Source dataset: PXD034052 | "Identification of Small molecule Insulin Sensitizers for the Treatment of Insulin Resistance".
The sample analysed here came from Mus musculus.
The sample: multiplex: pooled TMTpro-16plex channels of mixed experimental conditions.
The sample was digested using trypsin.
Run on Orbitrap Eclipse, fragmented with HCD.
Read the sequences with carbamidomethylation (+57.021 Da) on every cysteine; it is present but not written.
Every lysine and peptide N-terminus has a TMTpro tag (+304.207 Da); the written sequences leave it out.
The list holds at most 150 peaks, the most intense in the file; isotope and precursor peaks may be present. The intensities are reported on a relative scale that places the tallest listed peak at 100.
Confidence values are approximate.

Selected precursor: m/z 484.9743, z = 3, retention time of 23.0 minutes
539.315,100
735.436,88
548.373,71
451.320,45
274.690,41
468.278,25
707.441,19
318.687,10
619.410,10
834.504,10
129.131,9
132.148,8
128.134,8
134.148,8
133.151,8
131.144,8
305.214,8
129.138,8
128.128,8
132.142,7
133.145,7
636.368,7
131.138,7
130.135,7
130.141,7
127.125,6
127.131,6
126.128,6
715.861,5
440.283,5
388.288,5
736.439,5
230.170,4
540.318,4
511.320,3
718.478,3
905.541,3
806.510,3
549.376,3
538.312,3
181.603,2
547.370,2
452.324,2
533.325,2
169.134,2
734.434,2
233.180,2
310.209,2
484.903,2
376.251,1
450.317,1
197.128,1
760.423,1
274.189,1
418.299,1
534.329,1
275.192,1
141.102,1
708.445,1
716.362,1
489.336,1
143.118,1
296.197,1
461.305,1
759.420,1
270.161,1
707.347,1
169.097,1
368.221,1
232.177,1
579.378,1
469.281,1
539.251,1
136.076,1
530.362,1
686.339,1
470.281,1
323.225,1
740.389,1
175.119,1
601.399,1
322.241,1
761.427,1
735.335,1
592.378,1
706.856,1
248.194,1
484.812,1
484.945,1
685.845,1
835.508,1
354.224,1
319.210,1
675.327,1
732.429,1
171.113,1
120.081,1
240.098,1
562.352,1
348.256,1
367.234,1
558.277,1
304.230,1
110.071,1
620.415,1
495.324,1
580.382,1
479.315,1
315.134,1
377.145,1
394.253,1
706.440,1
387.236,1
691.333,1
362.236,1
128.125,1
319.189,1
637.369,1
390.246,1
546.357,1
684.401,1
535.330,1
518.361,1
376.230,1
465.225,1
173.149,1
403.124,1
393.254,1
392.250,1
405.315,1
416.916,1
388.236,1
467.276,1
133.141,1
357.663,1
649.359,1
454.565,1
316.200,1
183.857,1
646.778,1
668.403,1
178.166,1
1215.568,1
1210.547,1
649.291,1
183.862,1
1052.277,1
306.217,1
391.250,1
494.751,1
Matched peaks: 539.315 b2, 735.436 b4, 548.373 y2, 451.320 y1, 274.690 y2 2+, 468.278 b1, 707.441 a4, 619.410 y3, 834.504 b5, 129.131 reporter ion, 132.148 reporter ion, 128.134 reporter ion, 134.148 reporter ion, 133.151 reporter ion, 131.144 reporter ion, 305.214 whole tag, 129.138 reporter ion, 128.128 reporter ion, 132.142 reporter ion, 133.145 reporter ion, 636.368 b3, 131.138 reporter ion, 130.135 reporter ion, 130.141 reporter ion, 127.125 reporter ion, 127.131 reporter ion, 126.128 reporter ion, 440.283 a1, 736.439 b4 isotope, 540.318 b2 isotope, 511.320 a2, 718.478 y4, 905.541 b6, 806.510 a5, 549.376 y2 isotope, 452.324 y1 isotope, 169.134 int(PV-CO), 310.209 y3 2+, 197.128 int(PV), 275.192 y2 2+ isotope, 141.102 int(AP-CO), 708.445 a4 isotope, 143.118 int(VA-CO), 296.197 int(PVV), 169.097 int(AP), 469.281 b1 isotope, 136.076 imm Y, 530.362 y2-H2O, 601.399 y3-H2O, 835.508 b5 isotope, 171.113 int(VA), 367.234 int(APVV), 620.415 y3 isotope, 128.125 reporter ion, 637.369 b3 isotope, 133.141 reporter ion, 306.217 whole tag isotope
Peptide matches: {"YAPVVAPK": "99%"}
Modified residues: only the fixed ones | Theoretical neutral mass: 1451.8997 Da | Mass error: +0.9 ppm | Share of listed intensity explained: 87% | Bonds covered: 7 of 7 | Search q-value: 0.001 | Taxon: Mus musculus | Neutral mass: 1451.901 Da | Order taken from the database: none